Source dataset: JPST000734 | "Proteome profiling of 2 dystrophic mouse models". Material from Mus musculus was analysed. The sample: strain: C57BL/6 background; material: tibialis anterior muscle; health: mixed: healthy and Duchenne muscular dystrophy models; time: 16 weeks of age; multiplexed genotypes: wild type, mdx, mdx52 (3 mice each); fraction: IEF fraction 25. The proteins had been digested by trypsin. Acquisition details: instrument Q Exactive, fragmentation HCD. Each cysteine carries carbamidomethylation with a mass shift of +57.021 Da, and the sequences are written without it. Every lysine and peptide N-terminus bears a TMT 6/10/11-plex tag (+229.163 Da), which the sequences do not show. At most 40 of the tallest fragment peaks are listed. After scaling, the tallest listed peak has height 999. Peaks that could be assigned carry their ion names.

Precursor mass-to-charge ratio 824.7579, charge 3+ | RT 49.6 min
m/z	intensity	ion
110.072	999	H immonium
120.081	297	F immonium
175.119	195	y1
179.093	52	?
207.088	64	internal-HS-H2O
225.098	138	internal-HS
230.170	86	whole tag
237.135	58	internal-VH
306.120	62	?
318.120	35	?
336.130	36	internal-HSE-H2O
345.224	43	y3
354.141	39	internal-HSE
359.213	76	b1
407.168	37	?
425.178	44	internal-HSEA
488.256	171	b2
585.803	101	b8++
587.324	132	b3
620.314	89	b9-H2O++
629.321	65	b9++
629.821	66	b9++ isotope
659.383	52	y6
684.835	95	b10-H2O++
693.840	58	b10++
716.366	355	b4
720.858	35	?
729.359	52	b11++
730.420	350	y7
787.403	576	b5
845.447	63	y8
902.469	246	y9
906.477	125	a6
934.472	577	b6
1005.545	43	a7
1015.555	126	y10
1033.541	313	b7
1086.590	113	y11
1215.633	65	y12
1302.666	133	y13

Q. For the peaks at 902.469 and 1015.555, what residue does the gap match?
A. The difference is 113.086, which corresponds to leucine or isoleucine (L/I), residue mass 113.084.

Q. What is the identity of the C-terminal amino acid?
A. R (arginine).

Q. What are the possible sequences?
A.
* EEVEAFVHSEALGDASQVAVR (prob. 99%)

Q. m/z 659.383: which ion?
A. m/z 659.383, ion y6, the last 6 residues (SQVAVR), charge 1+.